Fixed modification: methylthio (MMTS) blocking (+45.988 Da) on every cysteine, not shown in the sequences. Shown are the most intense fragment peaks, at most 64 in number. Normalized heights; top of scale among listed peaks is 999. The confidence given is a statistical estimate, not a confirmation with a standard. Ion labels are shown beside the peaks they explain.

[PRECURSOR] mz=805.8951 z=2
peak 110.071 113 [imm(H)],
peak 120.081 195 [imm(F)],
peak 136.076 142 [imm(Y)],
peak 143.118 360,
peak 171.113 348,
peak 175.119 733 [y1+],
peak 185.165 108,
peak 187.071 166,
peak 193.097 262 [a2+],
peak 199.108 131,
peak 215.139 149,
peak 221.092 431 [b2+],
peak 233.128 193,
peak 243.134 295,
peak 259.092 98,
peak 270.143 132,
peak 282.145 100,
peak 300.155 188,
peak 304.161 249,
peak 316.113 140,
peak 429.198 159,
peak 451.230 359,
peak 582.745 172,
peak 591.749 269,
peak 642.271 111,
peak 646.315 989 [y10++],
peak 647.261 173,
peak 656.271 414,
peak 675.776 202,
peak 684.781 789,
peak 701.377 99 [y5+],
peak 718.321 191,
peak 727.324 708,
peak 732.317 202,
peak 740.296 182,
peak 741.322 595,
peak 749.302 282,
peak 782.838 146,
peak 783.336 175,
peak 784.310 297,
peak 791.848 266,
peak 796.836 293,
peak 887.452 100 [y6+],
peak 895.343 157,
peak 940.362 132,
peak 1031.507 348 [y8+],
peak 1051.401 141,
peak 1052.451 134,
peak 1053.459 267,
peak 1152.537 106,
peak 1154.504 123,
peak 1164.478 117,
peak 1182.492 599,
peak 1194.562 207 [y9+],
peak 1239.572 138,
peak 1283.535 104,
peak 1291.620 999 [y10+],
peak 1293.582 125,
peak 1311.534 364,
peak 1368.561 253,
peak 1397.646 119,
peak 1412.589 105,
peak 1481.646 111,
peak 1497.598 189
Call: GYVPYGSWFEHIR
Assignment confidence: 0.99
Mods: none
Calculated mass: 1609.7678 Da
Precursor mass error: +4.9 ppm
Backbone bonds with an ion: 7 of 12
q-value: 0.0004
Observed mass: 1609.776 Da
Residues the ladder does not order: G1-Y2, G6-S7, F9-I12

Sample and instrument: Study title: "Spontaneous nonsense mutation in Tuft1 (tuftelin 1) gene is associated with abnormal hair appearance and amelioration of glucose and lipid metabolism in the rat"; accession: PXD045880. Organism of origin: Rattus norvegicus. Proteins were cut into peptides with trypsin. Recorded with HCD fragmentation (instrument: Orbitrap Exploris 480).